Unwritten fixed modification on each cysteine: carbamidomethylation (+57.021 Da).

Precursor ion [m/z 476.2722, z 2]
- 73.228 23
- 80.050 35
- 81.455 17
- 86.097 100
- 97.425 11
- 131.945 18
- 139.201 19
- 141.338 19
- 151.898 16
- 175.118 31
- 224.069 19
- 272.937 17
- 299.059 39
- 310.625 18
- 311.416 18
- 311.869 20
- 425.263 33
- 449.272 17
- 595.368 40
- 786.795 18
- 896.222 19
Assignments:
* 175.118 = y1
* 425.263 = y3
* 595.368 = y5
* 86.097 = imm. L/I
Best match: EGGIGIIHR
Assignment confidence: good
Next best: none
Modified residues: none; Formula: C41H70N14O12; Theoretical neutral mass: 950.5298 Da; Precursor error: +0.1 ppm; Intensity explained: 37%; Backbone bonds with an ion: 3 of 8; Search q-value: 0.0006; Source protein: Inosine-5'-monophosphate dehydrogenase (guaB, A0A060HU17); Location: 63-71; Organism: Nitrososphaera viennensis

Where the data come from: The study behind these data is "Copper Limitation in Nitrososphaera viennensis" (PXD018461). The sample material stems from Nitrososphaera viennensis EN76. The sample: strain: EN76; material: cells; treatment: copper limitation (TETA chelator); time: 13 days; extract: TRIzol protein extract. The digest was prepared with trypsin. Measurements were performed with Q Exactive Plus as the instrument. The software merged each recognised isotope cluster into one peak at charge 1.